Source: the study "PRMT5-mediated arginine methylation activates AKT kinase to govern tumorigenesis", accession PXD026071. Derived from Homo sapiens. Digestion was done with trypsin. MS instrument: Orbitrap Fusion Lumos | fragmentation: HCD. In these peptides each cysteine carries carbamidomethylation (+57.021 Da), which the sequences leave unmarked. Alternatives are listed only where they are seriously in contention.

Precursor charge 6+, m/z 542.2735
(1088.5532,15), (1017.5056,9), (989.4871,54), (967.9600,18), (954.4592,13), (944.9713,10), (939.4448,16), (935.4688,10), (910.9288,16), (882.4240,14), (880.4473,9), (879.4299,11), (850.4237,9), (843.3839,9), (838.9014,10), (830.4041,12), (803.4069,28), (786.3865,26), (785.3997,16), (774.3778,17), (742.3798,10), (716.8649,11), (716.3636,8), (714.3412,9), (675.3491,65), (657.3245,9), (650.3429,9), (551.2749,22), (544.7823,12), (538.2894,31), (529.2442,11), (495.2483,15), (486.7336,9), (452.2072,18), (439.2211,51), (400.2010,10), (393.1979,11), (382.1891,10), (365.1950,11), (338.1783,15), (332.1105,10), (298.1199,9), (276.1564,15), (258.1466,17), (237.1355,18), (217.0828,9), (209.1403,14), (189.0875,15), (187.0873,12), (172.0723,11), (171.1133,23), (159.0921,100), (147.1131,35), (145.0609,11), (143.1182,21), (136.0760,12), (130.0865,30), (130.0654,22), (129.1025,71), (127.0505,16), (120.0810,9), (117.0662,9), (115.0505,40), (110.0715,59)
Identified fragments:
- 147.1131: y1
- 276.1564: y2
- 439.2211: y3
- 538.2894: y4
- 675.3491: y5
- 338.1783: y5++
- 803.4069: y6
- 989.4871: y7
- 495.2483: y7++
- 1088.5532: y8
- 544.7823: y8++
- 171.1133: b2
- 129.1025: y1-H2O
- 130.0865: y1-NH3
- 258.1466: y2-H2O
- 785.3997: y6-H2O
- 786.3865: y6-NH3
- 393.1979: y6-H2O++
- 486.7336: y7-NH3++
- 143.1182: a2
- 115.0505: internal GG
- 117.0662: internal GS-CO
- 127.0505: internal GS-H2O
- 145.0609: internal GS
- 172.0723: internal GGG
- 189.0875: internal SE-CO
- 209.1403: internal HV-CO
- 217.0828: internal SE
- 237.1355: internal HV
- 332.1105: internal SED
- 365.1950: internal QHV
- 400.2010: internal HVY
- 452.2072: internal WQH
- 529.2442: internal HVYE
- 551.2749: internal VWQH
- 110.0715: imm H
- 120.0810: imm F
- 136.0760: imm Y
- 159.0921: imm W
Proposed peptide: LGGGSEDAKEIM(+15.99)QHRFFAGIVWQHVYEK
Reliability: highly likely
Runners-up: none
Molecular formula: C147H218N40O42S | Theoretical neutral mass: 3247.5873 Da | Precursor mass error: +3.1 ppm | Explained intensity: 77% | Cleavages seen: 9 of 27 | Protein's organism: Homo sapiens | Observed mass: 3247.597 Da